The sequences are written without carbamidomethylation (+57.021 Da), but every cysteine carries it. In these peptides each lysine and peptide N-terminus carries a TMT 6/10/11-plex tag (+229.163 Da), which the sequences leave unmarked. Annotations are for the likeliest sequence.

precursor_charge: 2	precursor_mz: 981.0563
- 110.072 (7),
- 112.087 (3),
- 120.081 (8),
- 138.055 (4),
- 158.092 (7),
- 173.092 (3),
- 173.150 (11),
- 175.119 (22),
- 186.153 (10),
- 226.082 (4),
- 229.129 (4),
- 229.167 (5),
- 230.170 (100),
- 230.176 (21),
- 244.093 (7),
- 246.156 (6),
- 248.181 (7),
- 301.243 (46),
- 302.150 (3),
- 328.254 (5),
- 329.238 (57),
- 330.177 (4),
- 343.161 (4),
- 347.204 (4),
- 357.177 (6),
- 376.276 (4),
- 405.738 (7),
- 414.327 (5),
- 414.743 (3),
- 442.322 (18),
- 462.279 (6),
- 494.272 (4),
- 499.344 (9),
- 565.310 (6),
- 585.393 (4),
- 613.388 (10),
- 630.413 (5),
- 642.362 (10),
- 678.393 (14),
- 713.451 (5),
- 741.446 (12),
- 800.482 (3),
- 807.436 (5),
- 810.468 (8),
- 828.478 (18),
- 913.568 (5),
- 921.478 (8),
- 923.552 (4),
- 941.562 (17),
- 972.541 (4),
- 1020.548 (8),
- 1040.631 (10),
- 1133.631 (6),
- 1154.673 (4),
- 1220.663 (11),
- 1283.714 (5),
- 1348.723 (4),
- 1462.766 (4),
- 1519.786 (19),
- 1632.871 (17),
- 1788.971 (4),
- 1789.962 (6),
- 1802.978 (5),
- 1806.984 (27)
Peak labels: {"175.119": "y1", "246.156": "y2", "347.204": "y3", "494.272": "y4", "565.310": "y5", "678.393": "y6", "807.436": "y7", "921.478": "y8", "1020.548": "y9", "1133.631": "y10", "1220.663": "y11", "1348.723": "y12", "1462.766": "y13", "1519.786": "y14", "1632.871": "y15", "329.238": "b1", "442.322": "b2", "499.344": "b3", "613.388": "b4", "741.446": "b5", "828.478": "b6", "941.562": "b7", "1040.631": "b8", "1154.673": "b9", "1283.714": "b10", "158.092": "y1-17", "229.129": "y2-17", "330.177": "y3-17", "810.468": "b6-18", "923.552": "b7-18", "301.243": "a1", "414.327": "a2", "585.393": "a4", "713.451": "a5", "800.482": "a6", "913.568": "a7", "972.541": "parent-17^2", "173.092": "internal TA", "226.082": "internal NE-18", "244.093": "internal NE", "343.161": "internal VNE", "357.177": "internal NEL", "112.087": "R-17 immonium", "120.081": "F immonium", "230.170": "whole tag"}
Suggested sequence: VIGNQSLVNELAFTAR - near certain, 99%
Modifications: only the fixed ones
Molecular formula: C84[13C]4H146N23[15N]O26
Calculated mass: 1960.0945 Da
Matched intensity: 78%
Cleavages seen: 15 of 15
From protein: Delta(3,5)-Delta(2,4)-dienoyl-CoA isomerase, mitochondrial (ECH1, Q13011)
Protein positions: 215-230
Measured neutral mass: 1960.098 Da
Residues the ladder does not order: none

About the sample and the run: The sample comes from Homo sapiens. Experimental condition: run type: fraction series; material: cells; fraction: 6. The protease here was trypsin. Run on Q Exactive HF, fragmented with HCD.